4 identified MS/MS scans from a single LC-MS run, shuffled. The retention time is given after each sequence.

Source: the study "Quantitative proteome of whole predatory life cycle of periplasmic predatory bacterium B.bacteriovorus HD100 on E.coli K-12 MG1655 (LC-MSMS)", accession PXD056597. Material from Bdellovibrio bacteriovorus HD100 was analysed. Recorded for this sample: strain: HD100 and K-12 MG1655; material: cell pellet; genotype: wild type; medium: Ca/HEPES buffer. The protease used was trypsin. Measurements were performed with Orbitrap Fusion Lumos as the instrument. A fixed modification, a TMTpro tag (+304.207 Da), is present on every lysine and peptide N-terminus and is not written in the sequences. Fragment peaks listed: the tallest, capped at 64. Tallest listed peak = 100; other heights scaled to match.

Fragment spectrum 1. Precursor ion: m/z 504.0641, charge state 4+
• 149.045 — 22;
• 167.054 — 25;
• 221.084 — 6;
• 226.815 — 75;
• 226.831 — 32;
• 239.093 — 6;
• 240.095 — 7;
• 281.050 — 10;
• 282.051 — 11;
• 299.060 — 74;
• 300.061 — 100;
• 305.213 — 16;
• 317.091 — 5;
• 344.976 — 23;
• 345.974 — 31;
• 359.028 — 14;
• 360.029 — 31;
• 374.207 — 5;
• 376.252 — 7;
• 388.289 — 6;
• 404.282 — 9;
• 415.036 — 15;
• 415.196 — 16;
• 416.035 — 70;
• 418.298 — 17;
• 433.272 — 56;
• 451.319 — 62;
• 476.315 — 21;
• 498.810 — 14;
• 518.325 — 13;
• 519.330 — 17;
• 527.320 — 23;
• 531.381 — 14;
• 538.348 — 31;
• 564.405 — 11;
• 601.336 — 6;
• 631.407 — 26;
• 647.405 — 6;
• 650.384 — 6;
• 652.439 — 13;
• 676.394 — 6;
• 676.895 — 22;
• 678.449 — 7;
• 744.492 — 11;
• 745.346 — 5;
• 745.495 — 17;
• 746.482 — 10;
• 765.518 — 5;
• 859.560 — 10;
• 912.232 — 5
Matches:
1) AISAVIHGLEGPIK: very high
Annotated peaks: 305.213 -> whole tag; 376.252 -> b1; 451.319 -> y1; 498.810 -> b7²⁺; 518.325 -> b8-H2O²⁺; 527.320 -> b8²⁺; 564.405 -> y2; 647.405 -> b4; 676.895 -> b11²⁺; 746.482 -> b5; 859.560 -> b6
RT: 83.7 min

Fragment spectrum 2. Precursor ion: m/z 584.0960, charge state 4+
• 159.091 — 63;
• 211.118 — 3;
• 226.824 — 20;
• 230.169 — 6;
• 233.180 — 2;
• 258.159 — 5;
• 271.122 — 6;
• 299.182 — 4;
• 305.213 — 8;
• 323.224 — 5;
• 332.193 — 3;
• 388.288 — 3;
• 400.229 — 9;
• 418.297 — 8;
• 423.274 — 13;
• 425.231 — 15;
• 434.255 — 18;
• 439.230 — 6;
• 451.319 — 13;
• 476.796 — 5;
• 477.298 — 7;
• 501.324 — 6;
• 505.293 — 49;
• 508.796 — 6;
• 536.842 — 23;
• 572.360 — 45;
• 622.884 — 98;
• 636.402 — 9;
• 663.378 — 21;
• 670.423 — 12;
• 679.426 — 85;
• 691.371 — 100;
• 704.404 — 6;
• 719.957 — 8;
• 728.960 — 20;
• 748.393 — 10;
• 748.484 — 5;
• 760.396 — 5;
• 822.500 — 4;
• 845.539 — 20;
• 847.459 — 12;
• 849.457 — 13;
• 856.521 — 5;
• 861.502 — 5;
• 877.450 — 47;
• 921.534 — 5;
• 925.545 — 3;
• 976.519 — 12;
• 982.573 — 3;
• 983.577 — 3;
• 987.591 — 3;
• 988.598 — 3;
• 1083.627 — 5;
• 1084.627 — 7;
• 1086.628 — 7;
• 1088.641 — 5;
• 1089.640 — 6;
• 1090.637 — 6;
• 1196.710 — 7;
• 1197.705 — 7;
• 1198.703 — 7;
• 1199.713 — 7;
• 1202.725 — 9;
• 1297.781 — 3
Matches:
1) EAWWVLTAARPPISK: very high
Annotated peaks: 159.091 -> W immonium; 299.182 -> internal AAR; 305.213 -> whole tag; 400.229 -> internal TAAR; 423.274 -> y5²⁺; 434.255 -> b1; 451.319 -> y1; 477.298 -> a2; 501.324 -> y6²⁺; 505.293 -> b2; 536.842 -> y7²⁺; 572.360 -> y8²⁺; 622.884 -> y9²⁺; 663.378 -> a3; 670.423 -> y10-H2O²⁺; 679.426 -> y10²⁺; 691.371 -> b3; 719.957 -> y11-H2O²⁺; 728.960 -> y11²⁺; 748.484 -> y4; 845.539 -> y5; 849.457 -> a4; 877.450 -> b4; 976.519 -> b5
RT: 85.4 min

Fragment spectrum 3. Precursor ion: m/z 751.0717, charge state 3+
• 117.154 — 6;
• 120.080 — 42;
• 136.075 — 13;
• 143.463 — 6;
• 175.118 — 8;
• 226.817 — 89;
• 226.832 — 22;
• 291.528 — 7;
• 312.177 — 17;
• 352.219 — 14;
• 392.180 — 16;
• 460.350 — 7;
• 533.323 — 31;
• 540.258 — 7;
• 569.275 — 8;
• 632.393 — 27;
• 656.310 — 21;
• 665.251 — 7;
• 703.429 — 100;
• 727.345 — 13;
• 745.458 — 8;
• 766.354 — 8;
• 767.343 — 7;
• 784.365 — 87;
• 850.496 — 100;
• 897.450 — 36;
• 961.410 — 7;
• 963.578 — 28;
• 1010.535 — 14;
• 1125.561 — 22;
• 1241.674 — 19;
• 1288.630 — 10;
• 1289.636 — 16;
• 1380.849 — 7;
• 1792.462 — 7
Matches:
1) LDVAFLYDLLGASQEHR: very high
Annotated peaks: 120.080 -> F immonium; 136.075 -> Y immonium; 175.118 -> y1; 312.177 -> y2; 392.180 -> internal LYD; 533.323 -> b2; 569.275 -> y4; 632.393 -> b3; 656.310 -> y5; 703.429 -> b4; 727.345 -> y6; 766.354 -> y7-H2O; 767.343 -> y7-NH3; 784.365 -> y7; 850.496 -> b5; 897.450 -> y8; 963.578 -> b6; 1010.535 -> y9; 1125.561 -> y10; 1241.674 -> b8; 1288.630 -> y11; 1289.636 -> y11+i
RT: 94.3 min

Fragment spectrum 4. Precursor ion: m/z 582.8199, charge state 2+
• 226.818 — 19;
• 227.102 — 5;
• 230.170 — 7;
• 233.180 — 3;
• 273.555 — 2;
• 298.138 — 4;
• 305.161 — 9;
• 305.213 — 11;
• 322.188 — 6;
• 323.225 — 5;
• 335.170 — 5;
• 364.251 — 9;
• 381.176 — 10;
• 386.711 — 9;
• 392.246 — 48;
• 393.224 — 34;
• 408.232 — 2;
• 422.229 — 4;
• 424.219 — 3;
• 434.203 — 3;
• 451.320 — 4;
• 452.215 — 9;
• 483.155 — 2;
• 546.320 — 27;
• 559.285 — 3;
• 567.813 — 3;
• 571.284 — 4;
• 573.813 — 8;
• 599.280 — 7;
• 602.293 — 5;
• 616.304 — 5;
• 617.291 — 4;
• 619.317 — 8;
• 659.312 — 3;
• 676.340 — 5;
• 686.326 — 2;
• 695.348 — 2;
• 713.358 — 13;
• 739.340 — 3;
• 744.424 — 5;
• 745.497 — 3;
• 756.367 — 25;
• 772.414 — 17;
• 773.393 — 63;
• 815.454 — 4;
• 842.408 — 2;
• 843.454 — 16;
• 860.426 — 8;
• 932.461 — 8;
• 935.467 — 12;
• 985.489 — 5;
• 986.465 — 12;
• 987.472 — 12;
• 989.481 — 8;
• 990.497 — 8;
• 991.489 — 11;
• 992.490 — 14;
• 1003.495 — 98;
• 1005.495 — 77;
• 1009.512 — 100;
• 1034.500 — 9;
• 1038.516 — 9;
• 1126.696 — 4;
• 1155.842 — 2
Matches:
1) SPGPEAFR: very high
Annotated peaks: 298.138 -> internal PEA; 305.161 -> y2-NH3; 305.213 -> whole tag; 322.188 -> y2; 364.251 -> a1; 381.176 -> internal PGPE; 392.246 -> b1; 393.224 -> y3; 452.215 -> internal PGPEA; 546.320 -> b3; 573.813 -> prec-H2O²⁺; 599.280 -> internal PGPEAF; 602.293 -> y5-NH3; 619.317 -> y5; 659.312 -> y6-NH3; 676.340 -> y6; 744.424 -> a5; 756.367 -> y7-NH3; 772.414 -> b5; 773.393 -> y7; 815.454 -> a6; 843.454 -> b6
RT: 44.3 min